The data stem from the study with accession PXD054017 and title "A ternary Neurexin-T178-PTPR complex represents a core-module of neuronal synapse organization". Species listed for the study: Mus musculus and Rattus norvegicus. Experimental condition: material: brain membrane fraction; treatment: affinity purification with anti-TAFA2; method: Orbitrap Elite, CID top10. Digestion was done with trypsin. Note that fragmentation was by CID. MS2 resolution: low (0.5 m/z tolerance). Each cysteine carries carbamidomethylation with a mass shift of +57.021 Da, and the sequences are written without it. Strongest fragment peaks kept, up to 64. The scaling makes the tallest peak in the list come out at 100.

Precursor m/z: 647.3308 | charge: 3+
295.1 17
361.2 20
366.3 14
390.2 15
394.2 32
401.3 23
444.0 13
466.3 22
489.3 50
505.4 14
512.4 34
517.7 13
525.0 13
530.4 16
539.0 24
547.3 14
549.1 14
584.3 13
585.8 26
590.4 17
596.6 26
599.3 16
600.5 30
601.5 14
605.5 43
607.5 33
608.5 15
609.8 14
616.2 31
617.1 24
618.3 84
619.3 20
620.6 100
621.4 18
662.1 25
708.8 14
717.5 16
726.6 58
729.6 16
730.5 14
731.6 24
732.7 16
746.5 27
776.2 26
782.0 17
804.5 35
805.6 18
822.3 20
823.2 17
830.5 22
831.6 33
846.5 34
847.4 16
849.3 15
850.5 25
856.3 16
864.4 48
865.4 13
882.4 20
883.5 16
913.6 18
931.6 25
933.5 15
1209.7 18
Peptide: DYE(-h2o)LKKATYDIEVNTR [about even]; or DYELKKAT(-h2o)YDIEVNTR [less likely]; or D(-h2o)YELKKATYDIEVNTR [less likely]
Peak labels, assuming the first:
y6++: 366.3
y3: 390.2
b8++: 466.3
y4: 489.3
y8++: 505.4
b10++: 605.5
y5: 618.3
y5 iso1: 619.3
b11++: 662.1
b12-H2O++: 717.5
b12++: 726.6
y6: 731.6
y13++ or b13++: 776.2
b7: 830.5
y14++: 831.6
y7: 846.5
y7 iso1: 847.4
b8: 931.6
b10: 1209.7